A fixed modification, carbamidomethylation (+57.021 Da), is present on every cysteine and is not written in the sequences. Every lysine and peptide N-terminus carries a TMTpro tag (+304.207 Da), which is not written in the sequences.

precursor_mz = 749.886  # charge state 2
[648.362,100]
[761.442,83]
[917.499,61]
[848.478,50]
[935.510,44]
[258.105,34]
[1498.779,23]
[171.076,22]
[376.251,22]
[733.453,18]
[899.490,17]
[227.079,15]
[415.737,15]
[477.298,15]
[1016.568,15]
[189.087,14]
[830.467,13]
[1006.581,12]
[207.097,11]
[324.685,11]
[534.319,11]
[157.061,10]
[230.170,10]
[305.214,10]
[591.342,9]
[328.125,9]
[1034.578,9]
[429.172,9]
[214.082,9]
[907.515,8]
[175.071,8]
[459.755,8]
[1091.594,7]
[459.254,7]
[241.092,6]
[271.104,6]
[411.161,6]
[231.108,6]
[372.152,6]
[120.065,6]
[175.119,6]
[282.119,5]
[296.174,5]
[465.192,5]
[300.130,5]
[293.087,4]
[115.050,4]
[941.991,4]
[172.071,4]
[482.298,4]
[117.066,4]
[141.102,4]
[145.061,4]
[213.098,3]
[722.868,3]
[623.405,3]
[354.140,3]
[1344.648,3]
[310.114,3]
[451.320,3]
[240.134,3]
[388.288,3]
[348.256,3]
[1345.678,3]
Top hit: ATGGGLSSVGGGSST
Confidence: 99%
Modified residues: only the fixed ones
Formula: C54[13C]7H104N16[15N]2O25
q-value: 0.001
Measured neutral mass: 1497.757 Da
Termini: one end was not made by the enzyme
Assignments: 648.362 (b5); 761.442 (b6); 917.499 (b8-H2O); 848.478 (b7); 935.510 (b8); 376.251 (b1); 733.453 (a6); 477.298 (b2); 1016.568 (b9-H2O); 189.087 (y2-H2O); 830.467 (b7-H2O); 1006.581 (a9); 207.097 (y2); 534.319 (b3); 157.061 (internal-SS-H2O); 305.214 (tag ion); 591.342 (b4); 1034.578 (b9); 907.515 (a8); 175.071 (internal-SS); 1091.594 (b10); 120.065 (y1); 465.192 (y6); 115.050 (internal-GG); 172.071 (internal-GGG); 117.066 (internal-GS-CO); 145.061 (internal-GS); 348.256 (a1)

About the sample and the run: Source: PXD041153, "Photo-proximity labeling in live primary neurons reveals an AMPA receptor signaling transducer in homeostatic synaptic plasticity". The biological material was derived from Rattus norvegicus. Sample details: material: primary neurons. Enzyme used for proteolysis: trypsin. The mass spectrometer used for acquisition was Orbitrap Exploris 480. Fragments with a clear isotope pattern were recalculated as singly charged ions.